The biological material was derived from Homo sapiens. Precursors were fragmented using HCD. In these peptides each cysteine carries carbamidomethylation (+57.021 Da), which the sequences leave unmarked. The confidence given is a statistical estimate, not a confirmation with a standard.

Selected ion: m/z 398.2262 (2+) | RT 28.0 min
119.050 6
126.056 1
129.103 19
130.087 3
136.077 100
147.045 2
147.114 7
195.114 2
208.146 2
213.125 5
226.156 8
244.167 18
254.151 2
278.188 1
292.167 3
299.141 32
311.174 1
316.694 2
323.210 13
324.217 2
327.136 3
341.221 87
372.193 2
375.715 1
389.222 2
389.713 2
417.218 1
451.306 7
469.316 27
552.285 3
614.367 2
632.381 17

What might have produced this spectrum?
YYKPPK
Assignment confidence: almost certain
Could also be: n/a

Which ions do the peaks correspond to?
129.10 y1-H2O, 130.09 y1-NH3, 136.08 imm. Y, 147.11 y1, 195.11 internal PP, 226.16 y2-H2O, 244.17 y2, 292.17 internal YK, 299.14 a2, 316.69 y5^2+, 323.21 y3-H2O, 327.14 b2, 341.22 y3, 389.22 prec-H2O^2+, 389.71 prec-NH3^2+, 451.31 y4-H2O, 469.32 y4, 552.29 b4, 632.38 y5